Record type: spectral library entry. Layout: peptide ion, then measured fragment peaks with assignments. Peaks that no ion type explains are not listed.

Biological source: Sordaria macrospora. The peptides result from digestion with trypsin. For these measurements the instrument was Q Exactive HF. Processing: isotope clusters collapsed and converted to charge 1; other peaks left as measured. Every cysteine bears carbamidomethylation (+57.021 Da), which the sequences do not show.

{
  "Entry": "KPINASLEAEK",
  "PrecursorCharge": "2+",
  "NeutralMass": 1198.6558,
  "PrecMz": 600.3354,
  "mass_to_charge": [84.045,84.082,86.097,101.108,102.056,129.103,130.086,147.113,209.129,226.156,258.146,276.154,321.229,339.239,347.191,676.352,853.477,861.429,924.523,974.505,1071.562],
  "intensity": [10.8,100.0,25.5,5.7,7.6,38.5,14.1,22.9,2.1,7.5,3.6,2.2,3.8,2.7,3.2,2.3,2.0,9.2,3.1,2.9,10.4],
  "assignment": ["imm E-H2O","imm K-NH3","imm L/I","a1","imm E","y1-H2O","y1-NH3","y1","b2-NH3","b2","y2-H2O","y2","b3-H2O","b3","y3","y6","b8","y8","b9","y9","y10"]
}
How sure: confident, 99%

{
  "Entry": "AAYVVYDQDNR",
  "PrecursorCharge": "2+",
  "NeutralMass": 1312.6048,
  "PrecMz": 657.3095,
  "mass_to_charge": [115.087,136.076,143.082,171.149,175.119,199.145,235.109,235.144,263.139,272.136,289.162,306.145,334.177,362.206,377.216,405.213,532.246,647.276,810.341,909.407,1008.467],
  "intensity": [4.1,100.0,5.6,4.2,7.1,1.7,1.4,22.2,8.5,1.2,17.1,29.7,2.2,1.5,7.2,10.4,7.8,8.6,19.9,26.7,5.6],
  "assignment": ["a2","imm Y","b2","internal-VV-CO","y1","internal-VV","internal-AY","internal-YV-CO","internal-YV","y2-NH3","y2","b3","internal-AYV","internal-YVV","a4","b4","y4","y5","y6","y7","y8"]
}
How sure: confident, 99%